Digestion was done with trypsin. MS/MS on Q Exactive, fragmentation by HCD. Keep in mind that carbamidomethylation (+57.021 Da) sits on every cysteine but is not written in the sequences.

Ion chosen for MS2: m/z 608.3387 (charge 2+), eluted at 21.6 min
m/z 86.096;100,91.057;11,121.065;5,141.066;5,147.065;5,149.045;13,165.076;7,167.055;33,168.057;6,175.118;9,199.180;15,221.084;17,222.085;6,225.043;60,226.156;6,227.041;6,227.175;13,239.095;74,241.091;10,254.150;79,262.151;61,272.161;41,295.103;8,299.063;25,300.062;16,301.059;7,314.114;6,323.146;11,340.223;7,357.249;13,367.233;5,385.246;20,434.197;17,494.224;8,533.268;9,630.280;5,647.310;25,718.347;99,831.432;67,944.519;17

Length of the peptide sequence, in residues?
Number of residues: 12.

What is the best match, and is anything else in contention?
GTLLIANVGDSR
Assignment confidence: near certain, 99%
Alternative assignments: n/a

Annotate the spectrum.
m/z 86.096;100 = imm. L/I,91.057;11 = ?,121.065;5 = ?,141.066;5 = b2-H2O+,147.065;5 = ?,149.045;13 = ?,165.076;7 = ?,167.055;33 = ?,168.057;6 = ?,175.118;9 = y1+,199.180;15 = internal-LL-CO,221.084;17 = ?,222.085;6 = ?,225.043;60 = ?,226.156;6 = ?,227.041;6 = ?,227.175;13 = internal-LL,239.095;74 = ?,241.091;10 = ?,254.150;79 = b3-H2O+,262.151;61 = y2+,272.161;41 = b3+,295.103;8 = ?,299.063;25 = ?,300.062;16 = ?,301.059;7 = ?,314.114;6 = ?,323.146;11 = ?,340.223;7 = ?,357.249;13 = a4+,367.233;5 = b4-H2O+,385.246;20 = b4+,434.197;17 = y4+,494.224;8 = ?,533.268;9 = y5+,630.280;5 = y6-NH3+,647.310;25 = y6+,718.347;99 = y7+,831.432;67 = y8+,944.519;17 = y9+